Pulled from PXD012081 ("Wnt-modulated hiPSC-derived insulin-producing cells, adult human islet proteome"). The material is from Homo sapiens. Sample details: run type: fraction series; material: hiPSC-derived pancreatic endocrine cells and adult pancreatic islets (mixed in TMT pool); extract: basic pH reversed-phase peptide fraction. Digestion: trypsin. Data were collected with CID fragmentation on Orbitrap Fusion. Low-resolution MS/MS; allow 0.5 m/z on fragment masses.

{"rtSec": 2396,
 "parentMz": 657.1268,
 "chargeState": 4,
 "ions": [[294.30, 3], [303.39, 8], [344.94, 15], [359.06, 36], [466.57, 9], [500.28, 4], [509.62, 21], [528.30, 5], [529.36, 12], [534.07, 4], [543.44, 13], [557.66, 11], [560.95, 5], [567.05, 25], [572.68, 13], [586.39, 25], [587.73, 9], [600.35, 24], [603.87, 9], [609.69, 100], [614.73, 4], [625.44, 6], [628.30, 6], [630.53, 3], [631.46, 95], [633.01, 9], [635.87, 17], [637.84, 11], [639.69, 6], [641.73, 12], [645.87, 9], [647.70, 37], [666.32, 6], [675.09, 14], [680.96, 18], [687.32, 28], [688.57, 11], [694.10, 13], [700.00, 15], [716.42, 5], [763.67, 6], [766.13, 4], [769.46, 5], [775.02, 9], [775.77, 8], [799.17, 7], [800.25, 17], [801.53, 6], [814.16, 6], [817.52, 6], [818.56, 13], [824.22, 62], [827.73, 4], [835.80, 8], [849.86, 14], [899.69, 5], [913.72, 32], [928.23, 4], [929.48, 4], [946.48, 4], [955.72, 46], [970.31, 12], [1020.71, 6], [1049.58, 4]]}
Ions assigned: 303.39 (y3), 359.06 (b2^2+), 500.28 (y10^2+), 529.36 (y5), 586.39 (y6), 609.69 (b10^3+), 687.32 (y7), 688.57 (a2), 700.00 (b13^3+), 716.42 (b2), 763.67 (b7^2+), 800.25 (y8), 814.16 (b8^2+), 913.72 (b10^2+), 955.72 (y16^2+), 970.31 (b11^2+)
Match: [+229.1629]-K[+229.1629]EPPK[+229.1629]EETAQLTGPEAGR (confidence 99%)
PTMs: a TMT 6/10/11-plex tag on the N-terminus, a TMT 6/10/11-plex tag on K1 and a TMT 6/10/11-plex tag on K5
Calculated monoisotopic mass: 2624.4742 Da
Mass error: +1.5 ppm
Bond coverage: 8 of 17
Source protein: Protein PRRC2A (PRRC2A, P48634)
Residues: 883-900
Organism: Homo sapiens